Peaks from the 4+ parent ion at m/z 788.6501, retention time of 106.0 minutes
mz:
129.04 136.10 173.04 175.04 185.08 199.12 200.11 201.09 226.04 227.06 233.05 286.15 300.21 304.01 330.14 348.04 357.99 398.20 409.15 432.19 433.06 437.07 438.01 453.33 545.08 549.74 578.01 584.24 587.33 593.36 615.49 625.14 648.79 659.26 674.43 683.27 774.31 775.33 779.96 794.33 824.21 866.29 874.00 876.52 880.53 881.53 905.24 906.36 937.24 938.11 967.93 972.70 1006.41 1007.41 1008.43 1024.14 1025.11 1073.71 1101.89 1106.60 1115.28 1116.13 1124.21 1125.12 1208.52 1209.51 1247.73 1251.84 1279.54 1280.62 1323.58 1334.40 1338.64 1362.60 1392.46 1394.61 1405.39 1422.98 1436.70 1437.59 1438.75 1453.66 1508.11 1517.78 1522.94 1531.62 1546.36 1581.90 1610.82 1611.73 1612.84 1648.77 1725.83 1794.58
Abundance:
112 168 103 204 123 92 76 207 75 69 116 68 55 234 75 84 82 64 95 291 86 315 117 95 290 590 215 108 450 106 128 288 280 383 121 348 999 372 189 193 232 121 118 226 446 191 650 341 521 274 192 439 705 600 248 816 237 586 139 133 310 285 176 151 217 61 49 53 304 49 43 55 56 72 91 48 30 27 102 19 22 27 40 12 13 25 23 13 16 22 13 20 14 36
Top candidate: GLEHPLFPKDIFHDLIACVTMDNLQER
Assignment confidence: very high, 99%
Modifications: none | Calculated mass: 3150.5631 Da | Share of listed intensity explained: 66% | Backbone bonds with an ion: 18 of 26 | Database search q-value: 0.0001 | Protein match: SLIT-ROBO Rho GTPase-activating protein 2 (Srgap2, Q91Z67) | Residues whose order the peaks leave open: G1-E3, P5-F7, P8-I11, N23-L24
Matched peaks:
y_1: 175.04
y_2-H2O: 286.15
b_3: 300.21
y_2: 304.01
y_5^2: 330.14
a_4: 409.15
y_3: 432.19
y_3 13C: 433.06
b_4: 437.07
b_4 13C: 438.01
y_7^2: 453.33
b_14^3: 549.74
b_15^3: 587.33
b_16^3: 625.14
b_17^3: 648.79
y_5: 659.26
b_18^3: 683.27
y_6: 774.31
y_6 13C: 775.33
b_7: 794.33
b_14^2: 824.21
b_15^2: 880.53
y_7: 905.24
y_7 13C: 906.36
b_16^2: 937.24
b_17^2: 972.70
y_8: 1006.41
b_18^2: 1024.14
b_19^2: 1073.71
a_10: 1106.60
b_20-H2O^2: 1115.28
b_20^2: 1124.21
y_10: 1208.52
y_10 13C: 1209.51
b_11: 1247.73
y_11: 1279.54
y_11 13C: 1280.62
y_12: 1392.46
b_12: 1394.61
b_13: 1531.62

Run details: The sample comes from Mus musculus. The sample: strain: Swiss; material: brain synaptic membrane fraction; time: postnatal day 15; extract: co-immunoprecipitation, on-bead tryptic digest. Proteins were proteolysed with trypsin. Acquisition: HCD on Orbitrap Fusion. Fragment masses are of low resolution, good to about 0.5 m/z.